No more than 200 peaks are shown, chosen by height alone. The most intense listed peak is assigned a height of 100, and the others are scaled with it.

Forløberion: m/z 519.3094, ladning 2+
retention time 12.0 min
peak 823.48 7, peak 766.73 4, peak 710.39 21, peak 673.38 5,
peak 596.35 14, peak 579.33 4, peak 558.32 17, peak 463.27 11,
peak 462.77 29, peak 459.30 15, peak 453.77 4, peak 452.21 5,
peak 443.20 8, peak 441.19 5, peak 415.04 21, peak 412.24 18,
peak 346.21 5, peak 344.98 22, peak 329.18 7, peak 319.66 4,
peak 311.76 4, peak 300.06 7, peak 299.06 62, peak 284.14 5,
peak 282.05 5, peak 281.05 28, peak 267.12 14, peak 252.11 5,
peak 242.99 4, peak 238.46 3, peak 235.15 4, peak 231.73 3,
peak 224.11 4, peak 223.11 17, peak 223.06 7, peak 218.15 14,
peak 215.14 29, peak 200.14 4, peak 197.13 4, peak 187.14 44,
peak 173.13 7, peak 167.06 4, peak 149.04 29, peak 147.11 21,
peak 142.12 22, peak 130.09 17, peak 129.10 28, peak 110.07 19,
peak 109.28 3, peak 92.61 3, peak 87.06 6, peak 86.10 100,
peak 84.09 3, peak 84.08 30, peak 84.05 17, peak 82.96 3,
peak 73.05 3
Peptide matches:
- ITLNHLQAK, 99%
Mods: none | Theoretical neutral mass: 1036.6029 Da | Explained intensity: 58% | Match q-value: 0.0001 | Protein: 3-methyl-2-oxobutanoate hydroxymethyltransferase (panB, O25698) | Protein positions: 11-19 | Neutral mass: 1036.604 Da | Order not shown by the fragments: none
Fragment matches: 84.05 [imm(Q-NH3)]; 84.08 [imm(K-NH3)]; 86.10 [imm(L/I)]; 87.06 [imm(N)]; 110.07 [imm(H)]; 129.10 [y1-H2O]; 130.09 [y1-NH3]; 147.11 [y1]; 187.14 [a2]; 197.13 [b2-H2O]; 200.14 [y2-H2O]; 215.14 [b2]; 218.15 [y2]; 224.11 [internal NH-CO]; 252.11 [internal NH]; 329.18 [y3-NH3]; 346.21 [y3]; 412.24 [y7²⁺]; 453.77 [y8-H2O²⁺]; 459.30 [y4]; 462.77 [y8²⁺]; 579.33 [b5]; 596.35 [y5]; 710.39 [y6]; 823.48 [y7]

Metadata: Sample details: organism: Helicobacter pylori. The peptides result from digestion with trypsin.